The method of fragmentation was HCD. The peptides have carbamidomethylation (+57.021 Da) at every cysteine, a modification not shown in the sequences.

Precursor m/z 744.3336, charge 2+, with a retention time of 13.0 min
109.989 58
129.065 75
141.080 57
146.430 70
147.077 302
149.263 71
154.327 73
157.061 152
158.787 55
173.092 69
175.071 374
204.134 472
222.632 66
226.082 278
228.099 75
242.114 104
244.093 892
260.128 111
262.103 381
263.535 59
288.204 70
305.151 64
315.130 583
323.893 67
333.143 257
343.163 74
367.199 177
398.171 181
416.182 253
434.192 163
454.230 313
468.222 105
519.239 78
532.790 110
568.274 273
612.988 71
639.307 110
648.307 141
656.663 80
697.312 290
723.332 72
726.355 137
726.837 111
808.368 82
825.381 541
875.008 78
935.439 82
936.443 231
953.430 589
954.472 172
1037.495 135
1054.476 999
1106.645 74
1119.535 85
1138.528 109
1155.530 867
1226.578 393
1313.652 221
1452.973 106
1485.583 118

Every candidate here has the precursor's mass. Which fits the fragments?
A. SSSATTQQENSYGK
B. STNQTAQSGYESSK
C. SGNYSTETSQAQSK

A, i.e. SSSATTQQENSYGK.

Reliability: very high
Fragment ions: 204.134 [y2]; 367.199 [y3]; 454.230 [y4]; 568.274 [y5]; 697.312 [y6]; 825.381 [y7]; 953.430 [y8]; 1054.476 [y9]; 1155.530 [y10]; 1226.578 [y11]; 175.071 [b2]; 262.103 [b3]; 333.143 [b4]; 434.192 [b5]; 935.439 [y8-H2O]; 468.222 [y8-H2O^2]; 519.239 [y9-NH3^2]; 648.307 [y12-H2O^2]; 157.061 [b2-H2O]; 244.093 [b3-H2O]; 315.130 [b4-H2O]; 416.182 [b5-H2O]; 147.077 [a2]; 173.092 [int(AT)]